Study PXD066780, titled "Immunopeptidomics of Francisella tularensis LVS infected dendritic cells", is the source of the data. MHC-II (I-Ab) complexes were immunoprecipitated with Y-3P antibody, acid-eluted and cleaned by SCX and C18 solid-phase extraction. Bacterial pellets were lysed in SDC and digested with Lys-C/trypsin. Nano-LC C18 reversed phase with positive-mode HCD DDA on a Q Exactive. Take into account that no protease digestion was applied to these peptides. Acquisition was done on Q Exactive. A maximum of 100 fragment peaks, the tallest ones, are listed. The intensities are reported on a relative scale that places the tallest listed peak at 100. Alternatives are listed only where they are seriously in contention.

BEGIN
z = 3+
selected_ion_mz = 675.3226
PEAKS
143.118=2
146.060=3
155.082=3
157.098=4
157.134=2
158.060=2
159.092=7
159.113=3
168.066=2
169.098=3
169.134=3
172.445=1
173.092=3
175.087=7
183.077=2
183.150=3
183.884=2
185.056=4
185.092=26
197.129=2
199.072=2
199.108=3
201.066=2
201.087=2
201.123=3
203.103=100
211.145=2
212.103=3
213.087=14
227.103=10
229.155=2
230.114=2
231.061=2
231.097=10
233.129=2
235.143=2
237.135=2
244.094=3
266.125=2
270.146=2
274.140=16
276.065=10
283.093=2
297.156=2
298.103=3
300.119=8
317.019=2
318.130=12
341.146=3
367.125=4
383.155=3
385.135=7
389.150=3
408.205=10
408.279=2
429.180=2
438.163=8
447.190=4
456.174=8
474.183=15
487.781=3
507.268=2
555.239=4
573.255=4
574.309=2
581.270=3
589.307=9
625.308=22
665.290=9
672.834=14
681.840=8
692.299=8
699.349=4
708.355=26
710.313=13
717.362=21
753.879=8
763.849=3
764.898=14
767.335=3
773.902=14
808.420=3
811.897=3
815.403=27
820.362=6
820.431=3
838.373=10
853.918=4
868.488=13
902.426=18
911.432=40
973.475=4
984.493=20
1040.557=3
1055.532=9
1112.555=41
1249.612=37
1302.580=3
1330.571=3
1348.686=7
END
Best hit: EADSAVHGAPRALSALC[+57.0215]DPS (near certain, 99%)
Modified residues: carbamidomethylation on C17
Molecular formula: C83H134N26O31S
Calculated mass: 2022.9429 Da
Precursor error: +1.5 ppm
Explained intensity: 52%
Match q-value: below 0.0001
Protein match: Lysosomal dipeptide transporter MFSD1 (Mfsd1, Q9DC37)
Measured neutral mass: 2022.946 Da
Ions assigned: y2 at 203.103 | y3 at 318.130 | b2 at 201.087 | b5 at 474.183 | b6 at 573.255 | b7 at 710.313 | b8 at 767.335 | b9 at 838.373 | b14^2 at 681.840 | b15^2 at 717.362 | b16^2 at 773.902 | b17^2 at 853.918 | b18^2 at 911.432 | y2-H2O at 185.092 | y3-H2O at 300.119 | b2-H2O at 183.077 | b3-H2O at 298.103 | b4-H2O at 385.135 | b5-H2O at 456.174 | b6-H2O at 555.239 | b7-H2O at 692.299 | b9-H2O at 820.362 | b14-H2O^2 at 672.834 | b15-H2O^2 at 708.355 | b16-H2O^2 at 764.898 | b18-H2O^2 at 902.426 | a2 at 173.092 | internal-AP at 169.098 | internal-LS at 201.123 | internal-DP at 213.087 | internal-VH at 237.135 | internal-HGA at 266.125 | internal-C[+57.0215]D at 276.065 | internal-LC[+57.0215]D at 389.150